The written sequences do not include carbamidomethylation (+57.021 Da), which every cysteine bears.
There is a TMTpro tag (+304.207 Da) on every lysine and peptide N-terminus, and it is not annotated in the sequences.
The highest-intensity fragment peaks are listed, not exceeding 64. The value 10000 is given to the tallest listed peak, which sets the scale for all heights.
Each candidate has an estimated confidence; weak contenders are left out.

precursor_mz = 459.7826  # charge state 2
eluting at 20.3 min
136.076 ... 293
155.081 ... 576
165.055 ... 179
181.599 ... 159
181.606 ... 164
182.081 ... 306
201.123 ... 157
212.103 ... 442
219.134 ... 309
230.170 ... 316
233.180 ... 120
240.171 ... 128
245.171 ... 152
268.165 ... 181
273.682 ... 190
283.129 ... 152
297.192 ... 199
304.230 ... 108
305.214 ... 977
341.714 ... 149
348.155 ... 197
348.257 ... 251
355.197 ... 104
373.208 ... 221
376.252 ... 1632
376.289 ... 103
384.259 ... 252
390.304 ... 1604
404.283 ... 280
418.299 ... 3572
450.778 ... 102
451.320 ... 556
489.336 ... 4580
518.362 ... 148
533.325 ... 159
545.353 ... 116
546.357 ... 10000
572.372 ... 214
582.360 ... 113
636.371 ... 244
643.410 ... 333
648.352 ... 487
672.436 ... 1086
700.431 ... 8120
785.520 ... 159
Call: IAGPGLS (95%)
Elemental formula: C35[13C]7H72N8[15N]2O12; Calculated mass: 917.5507 Da; Intensity explained: 82%; Bond coverage: 5 of 6; Source protein: Filamin-B (Flnb, Q80X90); Protein positions: 1426-1432; Precursor neutral mass: 917.551 Da; Stretches of unproven order: L6-S7
Interpreted peaks:
136.076 ... 293 "n/a"
155.081 ... 576 "internal GP"
165.055 ... 179 "n/a"
181.599 ... 159 "n/a"
181.606 ... 164 "n/a"
182.081 ... 306 "n/a"
201.123 ... 157 "y2-H2O"
212.103 ... 442 "internal GPG"
219.134 ... 309 "y2"
230.170 ... 316 "n/a"
233.180 ... 120 "n/a"
240.171 ... 128 "n/a"
245.171 ... 152 "n/a"
268.165 ... 181 "internal PGL"
273.682 ... 190 "n/a"
283.129 ... 152 "n/a"
297.192 ... 199 "n/a"
304.230 ... 108 "n/a"
305.214 ... 977 "cleaved tag"
341.714 ... 149 "n/a"
348.155 ... 197 "n/a"
348.257 ... 251 "n/a"
355.197 ... 104 "y4-H2O"
373.208 ... 221 "y4"
376.252 ... 1632 "n/a"
376.289 ... 103 "n/a"
384.259 ... 252 "n/a"
390.304 ... 1604 "a1"
404.283 ... 280 "n/a"
418.299 ... 3572 "b1"
450.778 ... 102 "p-H2O 2+"
451.320 ... 556 "n/a"
489.336 ... 4580 "b2"
518.362 ... 148 "a3"
533.325 ... 159 "n/a"
545.353 ... 116 "n/a"
546.357 ... 10000 "b3"
572.372 ... 214 "n/a"
582.360 ... 113 "n/a"
636.371 ... 244 "n/a"
643.410 ... 333 "b4"
648.352 ... 487 "n/a"
672.436 ... 1086 "a5"
700.431 ... 8120 "b5"
785.520 ... 159 "n/a"

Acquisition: Sample source (organism): Mus musculus. Sample details: multiplex: pooled TMTpro-16plex channels of mixed experimental conditions. Digestion was done with trypsin. Mass spectrometer Orbitrap Eclipse, fragmentation HCD.